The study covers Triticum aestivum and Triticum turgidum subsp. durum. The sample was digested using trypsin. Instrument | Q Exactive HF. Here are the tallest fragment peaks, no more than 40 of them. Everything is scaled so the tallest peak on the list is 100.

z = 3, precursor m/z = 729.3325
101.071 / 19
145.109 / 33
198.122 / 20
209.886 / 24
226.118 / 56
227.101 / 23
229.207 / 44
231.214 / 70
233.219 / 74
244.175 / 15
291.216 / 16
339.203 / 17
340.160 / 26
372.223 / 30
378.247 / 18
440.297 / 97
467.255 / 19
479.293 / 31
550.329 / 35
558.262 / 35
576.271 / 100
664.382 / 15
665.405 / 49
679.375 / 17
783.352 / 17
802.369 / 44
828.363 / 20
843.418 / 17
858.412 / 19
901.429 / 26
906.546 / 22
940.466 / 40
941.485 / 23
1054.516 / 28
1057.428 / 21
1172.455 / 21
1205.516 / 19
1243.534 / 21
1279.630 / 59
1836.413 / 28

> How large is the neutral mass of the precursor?
The value is 2184.976 Da, the product of (m/z − 1.00728) and 3.

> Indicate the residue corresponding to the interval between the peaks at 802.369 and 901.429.
The gap comes to 99.060. The residue that fits is valine (V), residue mass 99.068.

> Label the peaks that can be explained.
101.07 [immonium Q]; 145.11 [whole tag]; 291.22 [y1]; 378.25 [y2]; 479.29 [y3]; 550.33 [y4]; 558.26 [b4-18]; 576.27 [b4]; 679.38 [y5]; 802.37 [b6]; 828.36 [y6]; 901.43 [b7]; 1057.43 [y9]; 1172.46 [y10]

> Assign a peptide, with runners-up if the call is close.
(itraq4)-DTSQPEVLDGGDC(mmts)EATSK(itraq4) - 99%

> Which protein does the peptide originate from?
Proton pump-interactor 1 (TRITD_5Bv1G153080, A0A9R1AN18, Triticum turgidum), residues 360 to 377 (shared; other genes: 2).

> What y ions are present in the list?
y1, y2, y3, y4, y5, y6, y9 and y10.

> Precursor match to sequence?
The deviation from the calculated m/z of 729.3326 is -0.1 ppm.